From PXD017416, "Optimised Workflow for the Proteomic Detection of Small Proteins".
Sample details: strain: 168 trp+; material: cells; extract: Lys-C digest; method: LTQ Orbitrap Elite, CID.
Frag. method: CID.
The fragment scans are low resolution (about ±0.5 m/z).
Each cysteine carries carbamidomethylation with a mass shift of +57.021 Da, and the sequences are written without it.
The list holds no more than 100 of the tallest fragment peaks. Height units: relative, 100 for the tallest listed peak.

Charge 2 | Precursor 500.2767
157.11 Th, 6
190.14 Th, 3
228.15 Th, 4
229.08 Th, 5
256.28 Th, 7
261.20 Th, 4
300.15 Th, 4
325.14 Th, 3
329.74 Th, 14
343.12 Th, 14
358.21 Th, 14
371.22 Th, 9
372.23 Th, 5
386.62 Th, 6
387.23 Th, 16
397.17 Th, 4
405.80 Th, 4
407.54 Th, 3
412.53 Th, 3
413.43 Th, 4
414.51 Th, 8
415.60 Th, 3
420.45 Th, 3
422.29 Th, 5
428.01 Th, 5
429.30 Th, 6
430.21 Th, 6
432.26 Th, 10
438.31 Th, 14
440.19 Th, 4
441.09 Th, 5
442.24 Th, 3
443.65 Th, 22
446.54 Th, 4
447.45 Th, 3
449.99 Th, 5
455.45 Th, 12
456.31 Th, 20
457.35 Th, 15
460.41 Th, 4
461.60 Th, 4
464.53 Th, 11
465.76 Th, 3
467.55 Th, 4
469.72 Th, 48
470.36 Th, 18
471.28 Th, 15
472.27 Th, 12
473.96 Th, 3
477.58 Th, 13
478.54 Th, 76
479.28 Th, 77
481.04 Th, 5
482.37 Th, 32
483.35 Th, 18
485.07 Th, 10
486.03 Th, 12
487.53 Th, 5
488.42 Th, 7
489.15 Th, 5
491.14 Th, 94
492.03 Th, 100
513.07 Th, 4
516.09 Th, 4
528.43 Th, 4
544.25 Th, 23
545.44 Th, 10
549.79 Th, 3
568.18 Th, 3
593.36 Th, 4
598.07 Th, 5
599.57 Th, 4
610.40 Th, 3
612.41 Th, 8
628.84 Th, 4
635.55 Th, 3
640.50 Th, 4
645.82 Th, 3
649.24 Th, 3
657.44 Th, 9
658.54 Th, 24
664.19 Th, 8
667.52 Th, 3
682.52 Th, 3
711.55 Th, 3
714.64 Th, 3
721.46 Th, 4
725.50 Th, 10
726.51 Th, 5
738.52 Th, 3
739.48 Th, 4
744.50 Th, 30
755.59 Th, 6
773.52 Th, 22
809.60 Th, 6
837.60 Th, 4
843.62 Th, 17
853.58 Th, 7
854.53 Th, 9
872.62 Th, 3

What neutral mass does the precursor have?
It is 998.539 Da, since (m/z − 1.00728) × 2 gives that value.

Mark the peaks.
544.25 is y5 | 657.44 is y6 | 744.50 is y7 | 843.62 is y8 | 157.11 is b1 | 256.28 is b2 | 343.12 is b3 | 456.31 is b4 | 667.52 is b6 | 738.52 is b7 | 853.58 is b8 | 325.14 is b3-H2O | 438.31 is b4-H2O | 721.46 is b7-NH3 | 228.15 is a2 | 491.14 is prec-H2O^2 | 545.44 is y5+i

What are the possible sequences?
[Carbamyl]-IVSINPADK
Chance of being right: 90%
Could also be: none found

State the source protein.
1-pyrroline-5-carboxylate dehydrogenase 2 (putC, P94391), residues 52 to 60.

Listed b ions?
b1, b2, b3, b4, b6, b7 and b8.

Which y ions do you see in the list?
y5, y6, y7 and y8.

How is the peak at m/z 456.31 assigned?
m/z 456.31: b4, the first 4 residues (IVSI), charge 1+.